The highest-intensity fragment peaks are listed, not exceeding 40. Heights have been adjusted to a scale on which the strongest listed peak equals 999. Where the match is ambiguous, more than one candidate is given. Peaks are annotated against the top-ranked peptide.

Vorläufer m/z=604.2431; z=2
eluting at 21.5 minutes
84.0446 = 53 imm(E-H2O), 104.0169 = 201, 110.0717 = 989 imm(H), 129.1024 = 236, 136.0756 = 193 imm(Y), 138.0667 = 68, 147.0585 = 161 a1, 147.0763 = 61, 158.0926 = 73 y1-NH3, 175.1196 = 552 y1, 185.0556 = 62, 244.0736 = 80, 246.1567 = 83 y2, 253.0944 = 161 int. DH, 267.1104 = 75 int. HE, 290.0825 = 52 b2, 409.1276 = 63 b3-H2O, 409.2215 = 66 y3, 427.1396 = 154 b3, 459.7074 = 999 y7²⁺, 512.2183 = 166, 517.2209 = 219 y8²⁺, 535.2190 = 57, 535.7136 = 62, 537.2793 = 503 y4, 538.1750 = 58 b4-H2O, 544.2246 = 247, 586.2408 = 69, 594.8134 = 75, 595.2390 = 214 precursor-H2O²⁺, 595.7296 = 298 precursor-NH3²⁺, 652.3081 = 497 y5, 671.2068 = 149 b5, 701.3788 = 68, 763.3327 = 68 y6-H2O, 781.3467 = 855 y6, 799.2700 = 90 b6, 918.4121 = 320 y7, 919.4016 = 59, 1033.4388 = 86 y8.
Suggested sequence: C(pam)DHEDQYAR - probable, 90%
Mods: propionamide on C1
Calculated monoisotopic mass: 1206.4724 Da
Error: -0.6 ppm
Cleavages seen: 8 of 8
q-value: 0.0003
Source protein: Fermitin family homolog 1 (Fermt1, P59113)
Location: 455-463
Measured neutral mass: 1206.472 Da
Residues the ladder does not order: none

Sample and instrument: The sample was taken from Mus musculus. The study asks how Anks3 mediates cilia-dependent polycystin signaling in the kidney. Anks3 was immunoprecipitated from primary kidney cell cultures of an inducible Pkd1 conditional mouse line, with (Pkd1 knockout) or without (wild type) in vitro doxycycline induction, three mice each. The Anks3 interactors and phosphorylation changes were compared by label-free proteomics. Experimental condition: strain: Pkd1 flox/flox; Pax8rtTA; TetOCre; material: primary kidney cell culture; extract: anti-Anks3 immunoprecipitate, 75 kDa gel band. Enzyme used for proteolysis: trypsin. Acquisition was done on Q Exactive Plus.